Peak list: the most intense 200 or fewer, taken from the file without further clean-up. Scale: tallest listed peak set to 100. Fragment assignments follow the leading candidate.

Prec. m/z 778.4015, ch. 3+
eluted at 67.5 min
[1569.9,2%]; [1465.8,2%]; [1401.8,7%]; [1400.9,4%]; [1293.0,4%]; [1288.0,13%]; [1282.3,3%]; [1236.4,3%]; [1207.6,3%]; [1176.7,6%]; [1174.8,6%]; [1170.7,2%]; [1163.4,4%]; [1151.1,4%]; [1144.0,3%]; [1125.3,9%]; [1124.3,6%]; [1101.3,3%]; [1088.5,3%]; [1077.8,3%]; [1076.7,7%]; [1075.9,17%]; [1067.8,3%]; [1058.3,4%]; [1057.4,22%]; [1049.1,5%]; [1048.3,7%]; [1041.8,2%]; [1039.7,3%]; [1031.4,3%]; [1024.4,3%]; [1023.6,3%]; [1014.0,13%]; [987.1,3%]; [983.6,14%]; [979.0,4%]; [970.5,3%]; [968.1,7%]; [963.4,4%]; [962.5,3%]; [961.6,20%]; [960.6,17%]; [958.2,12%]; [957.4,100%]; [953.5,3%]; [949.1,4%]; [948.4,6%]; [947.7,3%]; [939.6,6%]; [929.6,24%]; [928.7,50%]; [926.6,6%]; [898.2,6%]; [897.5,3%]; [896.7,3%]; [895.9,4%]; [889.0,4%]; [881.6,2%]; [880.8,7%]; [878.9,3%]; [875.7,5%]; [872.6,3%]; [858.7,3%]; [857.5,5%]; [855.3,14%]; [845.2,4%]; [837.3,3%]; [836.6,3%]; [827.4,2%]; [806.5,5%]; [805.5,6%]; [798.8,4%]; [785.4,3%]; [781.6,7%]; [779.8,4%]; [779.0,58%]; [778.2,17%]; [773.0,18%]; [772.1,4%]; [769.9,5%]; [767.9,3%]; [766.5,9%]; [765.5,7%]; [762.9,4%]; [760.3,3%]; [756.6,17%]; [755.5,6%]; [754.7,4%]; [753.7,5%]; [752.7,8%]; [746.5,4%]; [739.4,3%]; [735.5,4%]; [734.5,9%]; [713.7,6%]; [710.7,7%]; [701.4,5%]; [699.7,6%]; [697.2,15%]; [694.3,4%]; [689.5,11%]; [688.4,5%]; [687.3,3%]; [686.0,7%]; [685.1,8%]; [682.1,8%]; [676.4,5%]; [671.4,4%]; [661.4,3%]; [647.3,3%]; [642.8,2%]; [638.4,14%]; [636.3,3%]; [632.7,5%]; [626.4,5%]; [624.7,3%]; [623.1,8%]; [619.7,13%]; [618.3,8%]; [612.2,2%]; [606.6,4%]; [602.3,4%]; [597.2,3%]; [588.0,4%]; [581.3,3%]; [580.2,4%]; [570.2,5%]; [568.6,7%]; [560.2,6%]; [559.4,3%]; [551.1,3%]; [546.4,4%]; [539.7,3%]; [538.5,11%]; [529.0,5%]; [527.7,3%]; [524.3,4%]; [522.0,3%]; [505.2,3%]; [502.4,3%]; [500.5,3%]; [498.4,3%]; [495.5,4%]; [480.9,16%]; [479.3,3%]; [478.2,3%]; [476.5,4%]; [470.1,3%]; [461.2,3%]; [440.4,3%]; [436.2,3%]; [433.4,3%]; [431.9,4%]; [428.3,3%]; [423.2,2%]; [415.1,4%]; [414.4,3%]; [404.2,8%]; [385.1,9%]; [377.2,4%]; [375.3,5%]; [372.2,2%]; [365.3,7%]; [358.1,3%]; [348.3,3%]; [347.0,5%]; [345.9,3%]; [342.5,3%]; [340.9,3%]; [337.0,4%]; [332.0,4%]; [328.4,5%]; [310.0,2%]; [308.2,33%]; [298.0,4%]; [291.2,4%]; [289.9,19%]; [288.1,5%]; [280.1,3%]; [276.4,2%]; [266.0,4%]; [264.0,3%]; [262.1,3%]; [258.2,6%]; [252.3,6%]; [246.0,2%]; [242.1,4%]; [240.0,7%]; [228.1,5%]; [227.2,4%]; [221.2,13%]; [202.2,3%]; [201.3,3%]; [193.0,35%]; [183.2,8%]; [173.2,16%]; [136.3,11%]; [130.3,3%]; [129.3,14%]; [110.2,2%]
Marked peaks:
y(4)	404.2
y(7) +KTT	734.5
y(9) +PE	960.6
y(9)++	480.9
y(10)++ +D	538.5
y(13) +LIV	1400.9
y(17)++	928.7
y(17)+++	619.7
y(18)++ +G	957.4
y(18)+++	638.4
y(19)++ +I	1014.0
y(20)++ +S	1057.4
b(2) +GY	221.2
b(3) +S	308.2
b(8)	805.5
y(1)-H2O	129.3
a(2)	193.0
imm. Y	136.3
y(7) isotope	735.5
Top candidate: GYSIGPDDQLIVDPEKTTSLGK
Posterior probability: 0.99
Formula: C102H165N25O37
Monoisotopic mass: 2332.1798 Da
Mass error: +1.2 ppm
Intensity explained: 29%
Neutral mass: 2332.183 Da
Order not fixed by the main ion series: G1-Y2, P6-D8, L10-V12, P14-E15, K16-T18, S19-K22

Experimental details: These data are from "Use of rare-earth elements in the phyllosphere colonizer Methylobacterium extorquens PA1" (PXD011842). Source organism: Methylorubrum extorquens PA1. Sample details: strain: PA1; material: bacterial cells; setting: in planta (Arabidopsis thaliana phyllosphere). The proteins were cleaved with trypsin. These are HCD spectra acquired on Orbitrap Fusion. Fragment masses are of low resolution, good to about 0.5 m/z.